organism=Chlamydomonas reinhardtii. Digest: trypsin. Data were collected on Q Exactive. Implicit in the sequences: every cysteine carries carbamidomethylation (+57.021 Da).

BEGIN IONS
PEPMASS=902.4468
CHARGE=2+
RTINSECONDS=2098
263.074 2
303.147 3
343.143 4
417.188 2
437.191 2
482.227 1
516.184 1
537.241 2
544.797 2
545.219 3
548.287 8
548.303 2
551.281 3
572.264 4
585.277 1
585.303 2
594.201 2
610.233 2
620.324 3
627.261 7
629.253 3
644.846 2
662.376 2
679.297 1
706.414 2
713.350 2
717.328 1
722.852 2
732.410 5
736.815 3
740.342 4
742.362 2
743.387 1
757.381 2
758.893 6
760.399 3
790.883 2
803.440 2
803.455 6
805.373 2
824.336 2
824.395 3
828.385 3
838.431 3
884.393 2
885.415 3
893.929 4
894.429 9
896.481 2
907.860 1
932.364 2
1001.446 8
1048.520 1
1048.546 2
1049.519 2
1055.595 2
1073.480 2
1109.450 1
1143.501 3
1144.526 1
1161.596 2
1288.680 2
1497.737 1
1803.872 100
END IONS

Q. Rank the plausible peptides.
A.
1) (ac)-MNNNKLDEAAILAGCK	99%

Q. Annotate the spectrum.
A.
b4: 516.184
y5: 548.287
b10++: 572.264
b5-NH3: 627.261
y12++: 644.846
y7: 732.410
b6-NH3: 740.342
b6: 757.381
y14++: 758.893
y8: 803.440
p-NH3++: 893.929
p-NH3++ iso1: 894.429
b8: 1001.446
b10: 1143.501
y12: 1288.680
b14: 1497.737
p: 1803.872

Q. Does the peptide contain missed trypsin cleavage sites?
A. 1, C-terminal to K5.

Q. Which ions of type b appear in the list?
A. b4, b6, b8, b10 and b14.

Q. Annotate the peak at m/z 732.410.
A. The peak at m/z 732.410 is the ion y7, which here means the last 7 residues (AILAGCK), charge 1+.